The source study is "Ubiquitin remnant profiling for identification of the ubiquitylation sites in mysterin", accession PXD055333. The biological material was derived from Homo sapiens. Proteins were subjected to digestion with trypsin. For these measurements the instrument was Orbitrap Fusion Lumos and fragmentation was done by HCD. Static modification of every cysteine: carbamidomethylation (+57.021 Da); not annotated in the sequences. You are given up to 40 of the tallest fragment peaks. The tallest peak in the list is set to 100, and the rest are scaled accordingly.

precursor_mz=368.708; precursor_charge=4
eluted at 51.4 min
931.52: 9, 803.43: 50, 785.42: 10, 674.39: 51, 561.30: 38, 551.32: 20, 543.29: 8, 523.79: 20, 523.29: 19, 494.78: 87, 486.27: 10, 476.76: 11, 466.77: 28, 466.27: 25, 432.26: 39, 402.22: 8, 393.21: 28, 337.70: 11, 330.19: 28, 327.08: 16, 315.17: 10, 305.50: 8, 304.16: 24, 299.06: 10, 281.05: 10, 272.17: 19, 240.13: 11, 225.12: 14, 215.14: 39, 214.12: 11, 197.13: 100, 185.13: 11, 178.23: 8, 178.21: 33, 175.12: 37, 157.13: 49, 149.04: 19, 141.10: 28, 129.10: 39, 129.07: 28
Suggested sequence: EIALK(gg)ELEKER, secure
Formula: C63H110N18O22; Calculated mass: 1470.8042 Da; Bonds covered: 7 of 10; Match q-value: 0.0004; Protein: Butyrophilin subfamily 2 member A1 (BTN2A1, Q7KYR7); Species: Homo sapiens; Precursor neutral mass: 1470.803 Da; Order taken from the database: E1-L4
Annotation: 674.39 = y5, 803.43 = y6, 215.14 = a2, 432.26 = y3, 561.30 = y4, 175.12 = y1, 393.21 = y6-18^2+, 304.16 = y2, 523.79 = y7^2+ isotope, 523.29 = y7^2+, 225.12 = b2-18, 337.70 = y5^2+, 785.42 = y6-18, 402.22 = y6^2+, 543.29 = y4-18